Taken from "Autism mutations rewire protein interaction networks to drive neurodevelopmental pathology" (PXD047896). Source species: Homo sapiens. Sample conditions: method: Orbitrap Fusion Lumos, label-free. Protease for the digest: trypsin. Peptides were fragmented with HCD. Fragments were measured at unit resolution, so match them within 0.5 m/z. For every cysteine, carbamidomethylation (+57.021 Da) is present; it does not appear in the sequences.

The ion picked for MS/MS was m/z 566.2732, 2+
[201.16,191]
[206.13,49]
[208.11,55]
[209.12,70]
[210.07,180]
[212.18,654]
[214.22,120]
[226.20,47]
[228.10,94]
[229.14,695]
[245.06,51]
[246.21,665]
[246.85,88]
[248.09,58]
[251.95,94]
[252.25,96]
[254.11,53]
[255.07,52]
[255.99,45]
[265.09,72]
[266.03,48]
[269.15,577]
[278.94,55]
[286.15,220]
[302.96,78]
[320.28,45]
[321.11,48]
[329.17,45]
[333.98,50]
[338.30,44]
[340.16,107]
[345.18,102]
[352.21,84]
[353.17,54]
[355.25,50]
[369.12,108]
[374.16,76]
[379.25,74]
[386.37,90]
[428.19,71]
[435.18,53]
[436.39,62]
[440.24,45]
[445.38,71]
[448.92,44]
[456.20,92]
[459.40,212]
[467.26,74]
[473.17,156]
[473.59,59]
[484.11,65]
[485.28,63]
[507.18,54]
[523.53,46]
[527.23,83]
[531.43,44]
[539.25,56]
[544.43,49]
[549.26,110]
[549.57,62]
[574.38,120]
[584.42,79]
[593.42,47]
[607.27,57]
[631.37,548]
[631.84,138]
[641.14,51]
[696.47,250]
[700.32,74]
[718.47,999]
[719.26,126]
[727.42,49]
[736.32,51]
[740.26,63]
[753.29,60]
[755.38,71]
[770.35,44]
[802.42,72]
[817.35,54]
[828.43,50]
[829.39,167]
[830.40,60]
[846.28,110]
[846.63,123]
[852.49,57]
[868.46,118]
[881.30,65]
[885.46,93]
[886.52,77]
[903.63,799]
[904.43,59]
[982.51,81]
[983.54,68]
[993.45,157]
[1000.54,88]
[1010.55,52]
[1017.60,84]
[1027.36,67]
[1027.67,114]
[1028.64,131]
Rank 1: NNGQSGDNVVK
How sure: firm, 99%
Modifications: none
Theoretical neutral mass: 1130.5316 Da
Mass error: +0.2 ppm
Intensity explained: 51%
Backbone bonds with an ion: 9 of 10
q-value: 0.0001
Neutral mass: 1130.532 Da
Order not shown by the fragments: V10-K11
Peak labels:
* 718.47 = y_7
* 903.63 = y_9
* 229.14 = b_2
* 246.21 = y_2
* 212.18 = b_2-NH3
* 269.15 = b_3-NH3
* 631.37 = y_6
* 286.15 = b_3
* 459.40 = y_4
* 201.16 = a_2
* 846.63 = y_8
* 574.38 = y_5
* 868.46 = b_9-H2O
* 345.18 = y_3
* 885.46 = y_9-H2O
* 1000.54 = y_10-NH3
* 1017.60 = y_10
* 828.43 = y_8-H2O
* 770.35 = b_8-NH3